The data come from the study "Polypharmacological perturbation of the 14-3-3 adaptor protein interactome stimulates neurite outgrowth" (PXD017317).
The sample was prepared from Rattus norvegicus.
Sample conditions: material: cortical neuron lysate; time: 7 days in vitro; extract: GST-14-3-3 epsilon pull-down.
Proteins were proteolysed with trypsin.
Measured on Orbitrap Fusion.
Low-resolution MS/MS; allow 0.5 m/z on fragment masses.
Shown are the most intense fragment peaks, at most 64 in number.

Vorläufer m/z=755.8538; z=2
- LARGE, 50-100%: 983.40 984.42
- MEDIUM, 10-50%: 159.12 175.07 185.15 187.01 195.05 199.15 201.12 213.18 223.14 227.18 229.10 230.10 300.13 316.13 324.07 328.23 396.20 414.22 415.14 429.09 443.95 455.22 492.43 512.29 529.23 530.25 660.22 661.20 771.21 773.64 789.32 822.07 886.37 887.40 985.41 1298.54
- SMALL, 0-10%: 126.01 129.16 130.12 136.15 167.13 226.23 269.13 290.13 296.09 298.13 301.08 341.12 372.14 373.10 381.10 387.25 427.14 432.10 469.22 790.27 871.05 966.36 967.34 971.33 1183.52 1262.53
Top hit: VLDAEPPEMPPC(+57.02)R 99%
Modifications: carbamidomethylation on C12
Molecular formula: C64H103N17O21S2
Calculated mass: 1509.6956 Da
Explained intensity: 59%
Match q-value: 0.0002
Peak assignments:
175.07  y1
185.15  a2
195.05  b2-18
213.18  b2
300.13  a3
328.23  b3
381.10  b4-18
414.22  y3-18
432.10  y3
443.95  y7(2+)
492.43  y8(2+)
512.29  y4-17
529.23  y4
530.25  y4 13C
660.22  y5
661.20  y5 13C
771.21  y6-18
789.32  y6
790.27  y6 13C
886.37  y7
966.36  y8-17
983.40  y8
984.42  y8 13C
1183.52  y10
1298.54  y11